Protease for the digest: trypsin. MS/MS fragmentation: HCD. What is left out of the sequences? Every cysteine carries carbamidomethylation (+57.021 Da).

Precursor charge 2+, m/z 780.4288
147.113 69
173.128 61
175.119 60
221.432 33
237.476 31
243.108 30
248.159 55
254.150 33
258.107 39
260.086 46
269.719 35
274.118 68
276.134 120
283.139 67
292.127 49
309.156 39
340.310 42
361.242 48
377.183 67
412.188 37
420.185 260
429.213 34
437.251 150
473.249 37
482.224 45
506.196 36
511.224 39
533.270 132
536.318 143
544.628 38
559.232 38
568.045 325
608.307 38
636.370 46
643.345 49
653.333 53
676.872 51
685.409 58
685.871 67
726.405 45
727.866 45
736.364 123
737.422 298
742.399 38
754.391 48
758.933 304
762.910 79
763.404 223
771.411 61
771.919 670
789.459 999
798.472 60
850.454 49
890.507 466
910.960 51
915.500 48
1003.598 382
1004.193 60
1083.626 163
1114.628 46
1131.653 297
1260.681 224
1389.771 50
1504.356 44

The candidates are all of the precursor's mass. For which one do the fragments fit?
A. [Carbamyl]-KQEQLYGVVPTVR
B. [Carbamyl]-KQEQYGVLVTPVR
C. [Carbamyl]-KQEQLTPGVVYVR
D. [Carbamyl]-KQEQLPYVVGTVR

It is C, [Carbamyl]-KQEQLTPGVVYVR.

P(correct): 99%
Ion assignments: y1 (175.119); int PGV (254.150); int QE (258.107); b2-NH3 (283.139); b3-NH3 (412.188); b3 (429.213); y3 (437.251); y4 (536.318); b5-NH3 (653.333); y12-H2O^2+ (685.871); b6 (771.411); prec-NH3^2+ (771.919); y7 (789.459); b7-H2O (850.454); y8 (890.507); y9 (1003.598); y10-NH3 (1114.628); y10 (1131.653); y11 (1260.681)